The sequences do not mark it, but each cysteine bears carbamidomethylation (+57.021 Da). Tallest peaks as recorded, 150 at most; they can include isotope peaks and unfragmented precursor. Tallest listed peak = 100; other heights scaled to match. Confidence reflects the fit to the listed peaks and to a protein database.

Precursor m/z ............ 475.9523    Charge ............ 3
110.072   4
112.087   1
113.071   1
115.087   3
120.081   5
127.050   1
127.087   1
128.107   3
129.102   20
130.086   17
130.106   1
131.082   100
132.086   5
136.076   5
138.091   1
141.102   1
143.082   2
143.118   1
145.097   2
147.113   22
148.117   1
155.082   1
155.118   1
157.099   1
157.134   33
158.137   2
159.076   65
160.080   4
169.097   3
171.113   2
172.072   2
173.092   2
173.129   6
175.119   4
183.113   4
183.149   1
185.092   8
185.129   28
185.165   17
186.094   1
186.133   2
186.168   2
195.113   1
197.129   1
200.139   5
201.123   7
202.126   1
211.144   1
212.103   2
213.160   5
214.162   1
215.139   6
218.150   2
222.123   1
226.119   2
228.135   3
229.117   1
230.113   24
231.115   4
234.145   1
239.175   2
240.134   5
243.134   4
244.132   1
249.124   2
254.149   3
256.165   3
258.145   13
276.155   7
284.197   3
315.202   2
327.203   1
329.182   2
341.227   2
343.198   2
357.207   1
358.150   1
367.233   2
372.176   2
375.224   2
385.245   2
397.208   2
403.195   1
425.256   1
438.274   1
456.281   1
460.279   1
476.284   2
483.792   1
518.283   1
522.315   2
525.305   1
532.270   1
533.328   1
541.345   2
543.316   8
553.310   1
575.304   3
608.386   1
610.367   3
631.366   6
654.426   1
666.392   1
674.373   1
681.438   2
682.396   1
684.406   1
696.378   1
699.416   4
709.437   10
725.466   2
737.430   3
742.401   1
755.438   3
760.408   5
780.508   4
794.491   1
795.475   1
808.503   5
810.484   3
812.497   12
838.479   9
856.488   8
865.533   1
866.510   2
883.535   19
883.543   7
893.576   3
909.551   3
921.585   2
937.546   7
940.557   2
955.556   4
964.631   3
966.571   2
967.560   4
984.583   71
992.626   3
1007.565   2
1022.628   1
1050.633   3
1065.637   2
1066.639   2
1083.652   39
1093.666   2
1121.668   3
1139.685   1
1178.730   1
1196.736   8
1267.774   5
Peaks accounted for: [(147.113, "y1 +K"), (276.155, "y2 +E"), (375.224, "y3 +V"), (699.416, "y6 +RPA"), (812.497, "y7 +L"), (984.583, "y9 +TA"), (1083.652, "y10 +V"), (1196.736, "y11 +L"), (1267.774, "y12 +A"), (159.076, "b2 +SA"), (230.113, "b3 +A"), (343.198, "b4 +L"), (543.316, "b6 +VT"), (883.535, "b9 +ALR"), (129.102, "y1-H2O"), (130.086, "y1-NH3"), (258.145, "y2-H2O"), (794.491, "y7-H2O"), (795.475, "y7-NH3"), (966.571, "y9-H2O"), (967.560, "y9-NH3"), (483.792, "y9-H2O^2"), (1065.637, "y10-H2O"), (533.328, "y10-H2O^2"), (1178.730, "y11-H2O"), (212.103, "b3-H2O"), (525.305, "b6-H2O"), (865.533, "b9-H2O"), (866.510, "b9-NH3"), (631.366, "b13-H2O^2"), (131.082, "a2"), (315.202, "a4"), (115.087, "AA-CO internal"), (141.102, "PA-CO internal"), (143.082, "AA internal"), (143.118, "AV-CO internal"), (145.097, "TA-CO internal"), (155.082, "TA-H2O internal"), (157.134, "AL-CO internal"), (169.097, "PA internal"), (171.113, "AV internal"), (173.092, "TA internal"), (173.129, "VT-CO internal"), (183.113, "VT-H2O internal"), (185.129, "AL internal"), (185.165, "LV-CO internal"), (201.123, "VT internal"), (213.160, "LV internal"), (229.117, "VE internal"), (256.165, "AAL internal"), (284.197, "ALV internal"), (341.227, "ALR internal"), (385.245, "ALVT internal"), (397.208, "PAVE internal"), (112.087, "imm(R-NH3)"), (130.106, "y1-H2O iso1"), (132.086, "a2 iso1"), (148.117, "y1 iso1"), (158.137, "AL-CO internal iso1"), (160.080, "b2 iso1"), (186.133, "AL internal iso1"), (186.168, "LV-CO internal iso1"), (202.126, "VT internal iso1"), (214.162, "LV internal iso1"), (231.115, "b3 iso1"), (1066.639, "y10-H2O iso1")]
Putative IDs: {"SAALVTALRPAVEK": "99%"}
PTMs: none
Molecular formula: C63H112N18O19
Theoretical neutral mass: 1424.8351 Da
Mass error: -0.0 ppm
Bonds covered: 11 of 13
Order taken from the database: S1-A2, P10-A11

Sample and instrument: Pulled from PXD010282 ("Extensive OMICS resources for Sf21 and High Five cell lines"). The study covers Spodoptera frugiperda and Trichoplusia ni. Conditions of this sample: strain: Sf21; material: cells; extract: tryptic peptides, high pH reversed-phase prefractionated; method: MaxQuant Andromeda peak list, HCD FTMS. Cleaved with trypsin. Fragment m/z values are singly charged equivalents where a charge could be assigned, and as recorded otherwise.